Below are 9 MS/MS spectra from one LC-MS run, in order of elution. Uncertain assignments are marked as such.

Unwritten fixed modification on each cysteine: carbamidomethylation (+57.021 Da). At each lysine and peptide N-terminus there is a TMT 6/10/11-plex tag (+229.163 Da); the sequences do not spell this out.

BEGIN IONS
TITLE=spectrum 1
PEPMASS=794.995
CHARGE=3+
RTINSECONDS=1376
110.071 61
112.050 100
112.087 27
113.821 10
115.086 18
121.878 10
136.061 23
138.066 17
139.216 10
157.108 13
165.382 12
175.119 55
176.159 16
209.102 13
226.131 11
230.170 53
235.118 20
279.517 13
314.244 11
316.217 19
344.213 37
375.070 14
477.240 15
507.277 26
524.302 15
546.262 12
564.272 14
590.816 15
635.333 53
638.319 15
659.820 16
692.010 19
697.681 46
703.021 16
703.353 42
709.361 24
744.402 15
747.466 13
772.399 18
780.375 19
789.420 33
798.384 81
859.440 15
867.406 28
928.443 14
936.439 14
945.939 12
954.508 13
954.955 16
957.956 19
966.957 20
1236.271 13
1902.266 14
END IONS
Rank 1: NYQHS(ph)RS(ph)RS(ph)PHSSQSR
Confidence: 0.95
Explained intensity: 44%
Bond coverage: 8 of 15
From protein: Msx2-interacting protein (SPEN, Q96T58)
Protein's organism: Homo sapiens
Stretches of unproven order: S5-S9, P10-H11, S13-S15
Identified fragments:
mz,ion
798.384,y7
110.071,imm(H)
175.119,y1
230.170,whole tag
635.333,b3
344.213,b1
867.406,y8-H3PO4
112.087,imm(R-NH3)
507.277,b2
780.375,y7-H2O
316.217,a1
772.399,b4
744.402,a4
477.240,y4
564.272,y5
157.108,y1-H2O
546.262,y5-H2O

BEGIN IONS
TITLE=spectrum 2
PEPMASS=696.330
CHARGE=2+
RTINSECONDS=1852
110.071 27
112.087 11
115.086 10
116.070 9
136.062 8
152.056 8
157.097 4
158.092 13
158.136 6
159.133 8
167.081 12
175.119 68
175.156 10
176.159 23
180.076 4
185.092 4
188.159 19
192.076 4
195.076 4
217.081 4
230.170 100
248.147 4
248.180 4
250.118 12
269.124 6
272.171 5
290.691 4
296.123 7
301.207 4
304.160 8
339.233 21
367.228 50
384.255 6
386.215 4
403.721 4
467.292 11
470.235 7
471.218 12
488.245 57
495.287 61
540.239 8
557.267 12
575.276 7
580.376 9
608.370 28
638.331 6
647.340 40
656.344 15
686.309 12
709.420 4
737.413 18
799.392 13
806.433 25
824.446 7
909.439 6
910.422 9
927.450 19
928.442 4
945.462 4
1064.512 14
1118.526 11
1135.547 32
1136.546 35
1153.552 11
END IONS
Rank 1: HQIES(ph)PSER
Confidence: 0.99
Explained intensity: 66%
Bond coverage: 7 of 8
From protein: LIM and calponin homology domains-containing protein 1 (LIMCH1, Q9UPQ0)
Protein's organism: Homo sapiens
Stretches of unproven order: P6-S7
Identified fragments:
mz,ion
230.170,whole tag
175.119,y1
495.287,b2
488.245,y4
367.228,b1
647.340,precursor-H3PO4++
608.370,b3
110.071,imm(H)
806.433,b5-H3PO4
339.233,a1
927.450,y8-H3PO4
737.413,b4
158.092,y1-NH3
799.392,y7-H3PO4
686.309,y6-H3PO4
471.218,y4-NH3
167.081,int PS-H2O
557.267,y5-H3PO4
467.292,a2
112.087,imm(R-NH3)
580.376,a3
304.160,y2
470.235,y4-H2O
185.092,int PS
709.420,a4
403.721,b5-H3PO4++
217.081,int SE
157.097,int PS-CO

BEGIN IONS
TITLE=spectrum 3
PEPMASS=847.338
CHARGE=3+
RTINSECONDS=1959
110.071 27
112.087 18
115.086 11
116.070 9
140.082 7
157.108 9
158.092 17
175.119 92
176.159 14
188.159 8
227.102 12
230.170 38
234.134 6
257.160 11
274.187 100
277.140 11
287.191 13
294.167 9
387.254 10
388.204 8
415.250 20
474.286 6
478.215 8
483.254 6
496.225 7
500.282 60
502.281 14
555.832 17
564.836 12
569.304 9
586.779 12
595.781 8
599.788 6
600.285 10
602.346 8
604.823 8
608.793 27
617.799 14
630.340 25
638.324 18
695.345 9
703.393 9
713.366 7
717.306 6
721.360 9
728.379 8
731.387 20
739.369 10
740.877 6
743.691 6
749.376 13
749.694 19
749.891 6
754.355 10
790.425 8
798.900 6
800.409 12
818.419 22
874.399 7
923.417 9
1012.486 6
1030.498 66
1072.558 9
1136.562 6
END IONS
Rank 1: GQSQTSPDHRS(ph)DTS(ph)S(ph)PEVR
Confidence: 0.60
Close rivals: GQSQTSPDHRS(ph)DT(ph)SS(ph)PEVR, 0.30; GQSQTSPDHRSDT(ph)S(ph)S(ph)PEVR, 0.05
From protein: Serine/arginine repetitive matrix protein 2 (SRRM2, Q9UQ35)
Protein's organism: Homo sapiens
Identified fragments under the best match:
mz,ion
274.187,y2
175.119,y1
1030.498,b8
500.282,y4
230.170,whole tag
110.071,imm(H)
630.340,b4
818.419,b6
731.387,b5
415.250,b2
112.087,imm(R-NH3)
158.092,y1-NH3
502.281,b3
287.191,b1
800.409,b6-H2O
227.102,int PE
257.160,y2-NH3
387.254,a2
754.355,b12-H3PO4++
157.108,y1-H2O
294.167,int HR
569.304,y5-H3PO4
703.393,a5
790.425,a6
602.346,a4
1012.486,b8-H2O
474.286,a3
483.254,y4-NH3

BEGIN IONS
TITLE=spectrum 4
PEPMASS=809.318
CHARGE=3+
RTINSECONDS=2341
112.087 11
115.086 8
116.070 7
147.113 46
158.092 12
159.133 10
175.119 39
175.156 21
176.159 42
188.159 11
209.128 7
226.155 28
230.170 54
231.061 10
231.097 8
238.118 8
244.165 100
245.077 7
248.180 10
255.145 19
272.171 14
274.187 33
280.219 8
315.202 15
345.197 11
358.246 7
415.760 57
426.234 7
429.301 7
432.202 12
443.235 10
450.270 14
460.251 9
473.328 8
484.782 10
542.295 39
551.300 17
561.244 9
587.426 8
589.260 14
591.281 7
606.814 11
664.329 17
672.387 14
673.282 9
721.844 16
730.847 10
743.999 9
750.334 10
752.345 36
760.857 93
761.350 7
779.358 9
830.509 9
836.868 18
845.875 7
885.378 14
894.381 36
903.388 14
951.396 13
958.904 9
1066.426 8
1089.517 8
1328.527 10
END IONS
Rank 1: DEDGES(ph)GGQRS(ph)EAEEGEVR picked at isotope +1
Confidence: 0.45
Close rivals: something unlisted, 0.55
Identified fragments:
mz,ion
230.170,whole tag
175.119,y1
274.187,y2
589.260,b3
158.092,y1-NH3
345.197,b1
112.087,imm(R-NH3)
460.251,y4

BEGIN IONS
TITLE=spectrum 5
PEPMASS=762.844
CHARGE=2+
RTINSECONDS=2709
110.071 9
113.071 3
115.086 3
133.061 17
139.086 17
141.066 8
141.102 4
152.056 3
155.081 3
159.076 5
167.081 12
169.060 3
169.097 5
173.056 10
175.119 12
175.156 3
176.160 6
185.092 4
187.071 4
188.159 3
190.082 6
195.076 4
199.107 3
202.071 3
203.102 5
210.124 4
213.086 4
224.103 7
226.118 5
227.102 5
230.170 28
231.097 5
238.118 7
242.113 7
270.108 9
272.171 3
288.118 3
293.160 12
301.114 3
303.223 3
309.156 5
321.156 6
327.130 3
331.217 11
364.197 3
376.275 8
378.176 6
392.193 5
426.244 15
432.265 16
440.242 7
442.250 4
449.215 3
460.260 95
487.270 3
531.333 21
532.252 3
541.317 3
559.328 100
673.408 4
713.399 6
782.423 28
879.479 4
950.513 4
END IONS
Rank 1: TEVPGS(ph)PAGTEGN
Confidence: 0.98
Explained intensity: 68%
Bond coverage: 6 of 12
From protein: Leucine-rich repeat flightless-interacting protein 1 (LRRFIP1, Q32MZ4)
Protein's organism: Homo sapiens
Stretches of unproven order: P4-G5, S6-E11
Identified fragments:
mz,ion
559.328,b3
460.260,b2
782.423,b6-H3PO4
230.170,whole tag
531.333,a3
133.061,y1
432.265,a2
331.217,b1
173.056,y2-NH3
270.108,int GTE-H2O
141.066,int GT-H2O
713.399,b5
190.082,y2
226.118,int PAG
159.076,int GT
169.097,int PA
203.102,int TE-CO
231.097,int TE
187.071,int EG
879.479,b7-H3PO4
442.250,b2-H2O
213.086,int TE-H2O
141.102,int PA-CO
950.513,b8-H3PO4
169.060,int EG-H2O
155.081,int PG
301.114,y3-H2O
541.317,b3-H2O
303.223,a1
288.118,int GTE

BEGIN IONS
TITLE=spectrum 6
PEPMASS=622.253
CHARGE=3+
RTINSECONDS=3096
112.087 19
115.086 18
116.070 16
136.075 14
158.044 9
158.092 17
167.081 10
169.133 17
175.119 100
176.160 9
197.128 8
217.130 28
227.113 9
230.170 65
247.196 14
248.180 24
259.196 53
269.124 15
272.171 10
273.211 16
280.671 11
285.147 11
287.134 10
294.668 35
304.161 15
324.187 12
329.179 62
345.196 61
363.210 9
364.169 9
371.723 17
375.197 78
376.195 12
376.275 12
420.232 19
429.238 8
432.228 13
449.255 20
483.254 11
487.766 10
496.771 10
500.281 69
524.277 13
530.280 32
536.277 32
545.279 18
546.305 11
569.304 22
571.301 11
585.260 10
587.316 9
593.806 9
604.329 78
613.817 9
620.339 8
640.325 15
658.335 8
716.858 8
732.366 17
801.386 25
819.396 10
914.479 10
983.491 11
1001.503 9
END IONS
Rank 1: DSRS(ph)LS(ph)YS(ph)PVER
Confidence: 0.65
Close rivals: DSRS(ph)LSY(ph)S(ph)PVER, 0.25; DSRSLS(ph)Y(ph)S(ph)PVER, 0.05
From protein: Serine/arginine repetitive matrix protein 2 (SRRM2, Q9UQ35)
Protein's organism: Homo sapiens
Identified fragments under the best match:
mz,ion
175.119,y1
500.281,y4
230.170,whole tag
329.179,b4-H3PO4++
345.196,b1
294.668,b3++
569.304,y5-H3PO4
112.087,imm(R-NH3)
732.366,y6-H3PO4
158.092,y1-NH3
304.161,y2
136.075,imm(Y)
432.228,b2
483.254,y4-NH3
571.301,b3-NH3
287.134,y2-NH3

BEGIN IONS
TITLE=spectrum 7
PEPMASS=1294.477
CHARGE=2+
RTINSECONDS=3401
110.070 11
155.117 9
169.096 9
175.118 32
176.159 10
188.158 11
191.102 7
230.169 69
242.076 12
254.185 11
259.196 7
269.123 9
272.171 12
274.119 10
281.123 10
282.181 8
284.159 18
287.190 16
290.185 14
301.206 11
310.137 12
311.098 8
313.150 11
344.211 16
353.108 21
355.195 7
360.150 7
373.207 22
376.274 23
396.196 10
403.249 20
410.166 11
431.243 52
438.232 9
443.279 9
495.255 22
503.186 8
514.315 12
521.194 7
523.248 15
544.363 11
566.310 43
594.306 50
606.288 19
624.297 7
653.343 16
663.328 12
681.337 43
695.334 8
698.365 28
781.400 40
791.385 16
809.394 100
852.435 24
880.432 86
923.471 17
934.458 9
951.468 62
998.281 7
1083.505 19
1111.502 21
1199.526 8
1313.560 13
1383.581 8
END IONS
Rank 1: GGSYSQAACSDS(ph)AQGS(ph)DVS(ph)LTA
Confidence: 0.70
Close rivals: GGSYSQAACS(ph)DSAQGS(ph)DVS(ph)LTA, 0.05; GGSYSQAACS(ph)DS(ph)AQGSDVS(ph)LTA, 0.05; something unlisted, 0.20
From protein: HLA class I histocompatibility antigen, B alpha chain (HLA-B, P01889)
Protein's organism: Homo sapiens
Identified fragments under the best match:
mz,ion
809.394,b6
880.432,b7
230.169,whole tag
951.468,b8
431.243,b3
594.306,b4
681.337,b5
566.310,a4
781.400,a6
852.435,a7
373.207,y4-H3PO4
1111.502,b9
403.249,a3
1083.505,a9
923.471,a8
791.385,b6-H2O
344.211,b2
287.190,b1
653.343,a5
1313.560,b11
663.328,b5-H2O
259.196,a1
191.102,y2

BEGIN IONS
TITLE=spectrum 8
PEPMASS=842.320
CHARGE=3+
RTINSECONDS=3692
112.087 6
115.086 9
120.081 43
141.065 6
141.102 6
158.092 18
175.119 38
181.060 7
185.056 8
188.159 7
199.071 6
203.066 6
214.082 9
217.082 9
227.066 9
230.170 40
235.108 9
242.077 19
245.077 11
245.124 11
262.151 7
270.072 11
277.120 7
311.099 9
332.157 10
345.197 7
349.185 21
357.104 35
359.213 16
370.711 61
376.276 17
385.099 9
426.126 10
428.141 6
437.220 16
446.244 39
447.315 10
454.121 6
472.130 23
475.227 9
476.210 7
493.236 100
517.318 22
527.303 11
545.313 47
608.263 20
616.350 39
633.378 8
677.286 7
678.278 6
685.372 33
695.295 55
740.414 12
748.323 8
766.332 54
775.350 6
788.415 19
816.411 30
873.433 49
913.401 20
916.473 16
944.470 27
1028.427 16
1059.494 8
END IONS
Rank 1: ESVAS(ph)MGADS(ph)GDDFASDGSSSR picked at isotope +1
Confidence: 0.99
Explained intensity: 67%
Bond coverage: 13 of 21
From protein: Golgin subfamily A member 1 (GOLGA1, Q92805)
Protein's organism: Homo sapiens
Stretches of unproven order: S5-D12, G18-S19
Identified fragments:
mz,ion
493.236,y5
695.295,y7
766.332,y8
873.433,b7-H3PO4
545.313,b3
120.081,imm(F)
230.170,whole tag
616.350,b4
446.244,b2
175.119,y1
685.372,b5-H3PO4
816.411,b6-H3PO4
944.470,b8-H3PO4
517.318,a3
349.185,y3
608.263,y6
913.401,y9
158.092,y1-NH3
359.213,b1
1028.427,y10
245.124,y2-NH3
527.303,b3-H2O
332.157,y3-NH3
475.227,y5-H2O
1059.494,b9-H3PO4
748.323,y8-H2O
185.056,int SD-H2O
677.286,y7-H2O
476.210,y5-NH3
262.151,y2
112.087,imm(R-NH3)
203.066,int SD

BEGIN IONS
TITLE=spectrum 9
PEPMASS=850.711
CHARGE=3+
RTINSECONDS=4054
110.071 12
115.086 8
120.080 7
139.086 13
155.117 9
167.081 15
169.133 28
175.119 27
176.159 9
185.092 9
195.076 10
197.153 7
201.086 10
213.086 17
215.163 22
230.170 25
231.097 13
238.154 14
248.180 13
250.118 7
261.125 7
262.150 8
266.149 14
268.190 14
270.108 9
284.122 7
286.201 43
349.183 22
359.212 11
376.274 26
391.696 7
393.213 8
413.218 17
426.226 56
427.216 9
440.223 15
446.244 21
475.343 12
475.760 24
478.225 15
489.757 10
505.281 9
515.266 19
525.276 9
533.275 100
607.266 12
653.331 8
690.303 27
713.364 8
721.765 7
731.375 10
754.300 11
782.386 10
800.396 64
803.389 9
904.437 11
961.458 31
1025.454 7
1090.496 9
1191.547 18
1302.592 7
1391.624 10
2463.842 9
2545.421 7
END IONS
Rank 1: ESSPTS(ph)PVAETEGTIM(ox)EESSR picked at isotope +1
Confidence: 0.90
Close rivals: ESSPTSPVAET(ph)EGTIM(ox)EESSR picked at isotope +1, 0.05
Explained intensity: 46%
Bond coverage: 11 of 20
From protein: E3 ubiquitin-protein ligase UBR2 (UBR2, Q8IWV8)
Protein's organism: Homo sapiens
Stretches of unproven order: P4-T5, S6-E12, G13-I15
Identified fragments under the best match:
mz,ion
533.275,b3
800.396,b6-H3PO4
961.458,y9-CH4SO
175.119,y1
690.303,y6-CH4SO
230.170,whole tag
349.183,y3
446.244,b2
515.266,b3-H2O
1191.547,y11-CH4SO
478.225,y4
607.266,y5
754.300,y6
359.212,b1
904.437,y8-CH4SO
1391.624,y13-CH4SO
731.375,b5
1090.496,y10-CH4SO
505.281,a3
803.389,y7-CH4SO
262.150,y2
713.364,b5-H2O
1025.454,y9

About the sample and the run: Source species: Homo sapiens. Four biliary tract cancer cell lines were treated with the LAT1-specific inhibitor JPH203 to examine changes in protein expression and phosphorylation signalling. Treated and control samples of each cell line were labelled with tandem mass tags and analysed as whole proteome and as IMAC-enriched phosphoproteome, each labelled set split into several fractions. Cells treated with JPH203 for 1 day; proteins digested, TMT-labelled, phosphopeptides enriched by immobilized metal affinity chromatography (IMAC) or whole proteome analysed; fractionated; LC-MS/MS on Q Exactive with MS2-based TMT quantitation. Sample conditions: strain: KKU-100; material: biliary tract cancer cells; extract: IMAC phosphopeptide enrichment. Digestion protease: trypsin. Acquisition instrument: Q Exactive.